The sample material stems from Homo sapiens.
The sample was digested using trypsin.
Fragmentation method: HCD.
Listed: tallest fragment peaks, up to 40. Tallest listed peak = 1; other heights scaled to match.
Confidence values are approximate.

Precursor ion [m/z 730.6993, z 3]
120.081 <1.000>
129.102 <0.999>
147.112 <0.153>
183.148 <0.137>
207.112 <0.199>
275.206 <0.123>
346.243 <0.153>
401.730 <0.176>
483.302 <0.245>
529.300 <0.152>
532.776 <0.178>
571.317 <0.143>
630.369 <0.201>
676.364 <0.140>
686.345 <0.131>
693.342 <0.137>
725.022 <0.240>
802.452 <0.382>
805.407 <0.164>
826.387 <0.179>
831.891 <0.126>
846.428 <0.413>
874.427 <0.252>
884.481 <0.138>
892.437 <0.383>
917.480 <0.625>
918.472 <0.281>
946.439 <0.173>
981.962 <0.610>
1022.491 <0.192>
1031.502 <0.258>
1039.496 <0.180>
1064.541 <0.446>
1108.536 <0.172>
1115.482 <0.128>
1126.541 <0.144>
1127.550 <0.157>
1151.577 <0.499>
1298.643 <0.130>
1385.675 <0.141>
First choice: KVATEFESFSFDATFHAKK
P(correct): 99%
PTMs: none
Formula: C102H148N24O30
Theoretical neutral mass: 2189.0793 Da
Mass error: -1.5 ppm
Precursor neutral mass: 2189.076 Da
Order not fixed by the main ion series: T4-E5, A13-T14
Marked peaks: 120.081 is imm. F, 129.102 is y(1)-H2O, 147.112 is y(1), 275.206 is y(2), 346.243 is y(3), 401.730 is y(7)(2+), 483.302 is y(4), 529.300 is b(5), 532.776 is y(9)(2+), 630.369 is y(5), 676.364 is b(6), 693.342 is y(12)(2+), 725.022 is precursor-NH3(3+), 802.452 is y(7), 805.407 is b(7), 874.427 is b(8)-H2O, 892.437 is b(8), 917.480 is y(8), 946.439 is y(16)(2+), 981.962 is y(17)(2+), 1022.491 is b(18)(2+), 1031.502 is y(18)(2+), 1039.496 is b(9), 1064.541 is y(9), 1108.536 is b(10)-H2O, 1126.541 is b(10), 1127.550 is b(10) 13C, 1151.577 is y(10), 1298.643 is y(11), 1385.675 is y(12)